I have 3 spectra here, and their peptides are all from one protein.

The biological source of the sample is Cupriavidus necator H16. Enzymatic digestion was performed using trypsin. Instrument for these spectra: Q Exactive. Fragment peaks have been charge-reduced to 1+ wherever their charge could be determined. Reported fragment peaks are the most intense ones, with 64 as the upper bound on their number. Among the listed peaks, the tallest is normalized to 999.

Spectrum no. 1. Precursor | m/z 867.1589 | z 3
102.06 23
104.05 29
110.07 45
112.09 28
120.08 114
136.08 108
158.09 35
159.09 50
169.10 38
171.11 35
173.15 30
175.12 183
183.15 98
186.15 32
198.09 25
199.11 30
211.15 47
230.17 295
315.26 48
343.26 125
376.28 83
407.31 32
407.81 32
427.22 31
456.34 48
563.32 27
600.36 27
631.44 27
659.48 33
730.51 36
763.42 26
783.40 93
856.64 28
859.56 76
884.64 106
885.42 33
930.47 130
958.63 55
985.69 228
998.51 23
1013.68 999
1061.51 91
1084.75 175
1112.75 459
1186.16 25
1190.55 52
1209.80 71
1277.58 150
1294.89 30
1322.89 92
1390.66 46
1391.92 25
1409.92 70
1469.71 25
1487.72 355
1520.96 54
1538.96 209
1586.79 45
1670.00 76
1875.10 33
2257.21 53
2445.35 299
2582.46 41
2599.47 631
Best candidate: [TMT6plex]-IIK[TMT6plex]AEVPLSEMFGYSTSLR
Conf.: 0.99
Competing matches: none in contention
Peak assignments: 102.06 = imm. E; 104.05 = imm. M; 112.09 = imm. R-NH3; 120.08 = imm. F; 136.08 = imm. Y; 158.09 = y1-NH3; 175.12 = y1; 183.15 = int PL-CO; 211.15 = int PL; 230.17 = whole tag; 315.26 = a1; 343.26 = b1; 407.31 = b3++; 407.81 = b3++ 13C; 427.22 = int PLSE; 456.34 = b2; 563.32 = y5; 783.40 = y7; 856.64 = a4; 884.64 = b4; 885.42 = y16-NH3++; 930.47 = y8; 985.69 = a5; 1013.68 = b5; 1061.51 = y9; 1084.75 = a6; 1112.75 = b6; 1190.55 = y10; 1209.80 = b7; 1277.58 = y11; 1294.89 = a8; 1322.89 = b8; 1390.66 = y12; 1391.92 = b9-H2O; 1409.92 = b9; 1469.71 = y13-H2O; 1487.72 = y13; 1520.96 = b10-H2O; 1538.96 = b10; 1586.79 = y14; 1670.00 = b11; 2257.21 = y18; 2599.47 = precursor

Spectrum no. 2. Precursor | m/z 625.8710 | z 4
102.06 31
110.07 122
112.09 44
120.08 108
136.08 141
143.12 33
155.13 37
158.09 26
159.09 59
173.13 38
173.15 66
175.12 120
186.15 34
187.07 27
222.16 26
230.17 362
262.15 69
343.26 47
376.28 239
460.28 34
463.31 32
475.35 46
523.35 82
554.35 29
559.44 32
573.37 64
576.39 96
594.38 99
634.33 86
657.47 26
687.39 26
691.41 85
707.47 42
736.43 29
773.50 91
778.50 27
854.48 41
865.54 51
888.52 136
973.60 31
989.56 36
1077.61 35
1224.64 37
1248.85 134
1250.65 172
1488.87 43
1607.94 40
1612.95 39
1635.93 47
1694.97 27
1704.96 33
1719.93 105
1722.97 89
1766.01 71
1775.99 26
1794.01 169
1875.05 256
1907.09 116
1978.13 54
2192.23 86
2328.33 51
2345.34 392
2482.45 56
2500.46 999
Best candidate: [TMT6plex]-K[TMT6plex]ADDNEK[TMT6plex]FSALAFK[TMT6plex]
Conf.: 0.99
Competing matches: none in contention
Peak assignments: 102.06 = imm. E; 120.08 = imm. F; 230.17 = whole tag; 376.28 = y1; 523.35 = y2; 559.44 = a1; 594.38 = y3; 707.47 = y4; 736.43 = b7-NH3++; 773.50 = b3; 778.50 = y5; 865.54 = y6; 888.52 = b4; 1488.87 = b7; 1607.94 = a8; 1612.95 = y10; 1635.93 = b8; 1694.97 = a9; 1704.96 = b9-H2O; 1722.97 = b9; 1766.01 = a10; 1775.99 = b10-H2O; 1794.01 = b10; 1907.09 = b11; 1978.13 = b12; 2500.46 = precursor

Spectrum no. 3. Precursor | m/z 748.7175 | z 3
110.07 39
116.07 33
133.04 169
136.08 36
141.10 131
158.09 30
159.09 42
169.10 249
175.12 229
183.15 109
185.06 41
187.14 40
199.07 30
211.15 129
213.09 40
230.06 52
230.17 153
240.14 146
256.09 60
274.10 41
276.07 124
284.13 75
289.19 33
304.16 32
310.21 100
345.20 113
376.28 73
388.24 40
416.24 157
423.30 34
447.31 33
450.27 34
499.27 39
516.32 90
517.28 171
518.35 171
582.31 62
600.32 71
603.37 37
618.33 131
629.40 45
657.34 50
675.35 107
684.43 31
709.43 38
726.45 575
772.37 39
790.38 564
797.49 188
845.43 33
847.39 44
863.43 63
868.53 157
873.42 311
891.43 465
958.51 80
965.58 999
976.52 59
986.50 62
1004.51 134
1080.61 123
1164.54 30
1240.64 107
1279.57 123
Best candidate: [TMT6plex]-DATTGDTLC[Carbamidomethyl]DPAAPIVLER
Conf.: 0.99
Competing matches: none in contention
Peak assignments: 133.04 = imm. C(cam); 141.10 = int PA-CO; 158.09 = y1-NH3; 169.10 = int PA; 175.12 = y1; 183.15 = int PI-CO; 211.15 = int PI; 213.09 = int DP; 230.17 = whole tag; 240.14 = int PAA; 256.09 = int TGD-H2O; 274.10 = int TGD; 276.07 = int C[Carbamidomethyl]D; 284.13 = int DPA; 304.16 = y2; 310.21 = int PIV; 345.20 = b1; 388.24 = a2; 416.24 = b2; 423.30 = int PIVL; 450.27 = int PAAPI; 499.27 = b3-H2O; 516.32 = y4; 517.28 = b3; 600.32 = b4-H2O; 618.33 = b4; 629.40 = y5; 657.34 = b5-H2O; 675.35 = b5; 709.43 = y6-NH3; 726.45 = y6; 772.37 = b6-H2O; 790.38 = b6; 797.49 = y7; 863.43 = a7; 868.53 = y8; 873.42 = b7-H2O; 891.43 = b7; 965.58 = y9; 976.52 = a8; 986.50 = b8-H2O; 1004.51 = b8; 1080.61 = y10; 1164.54 = b9; 1240.64 = y11; 1279.57 = b10

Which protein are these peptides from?
Elongation factor G (fusA, Q0K611).

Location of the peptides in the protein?
KADDNEKFSALAFK (310-323), DATTGDTLCDPAAPIVLER (390-408), IIKAEVPLSEMFGYSTSLR (651-669).

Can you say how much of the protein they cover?
52 of 702 amino acid residues (7%).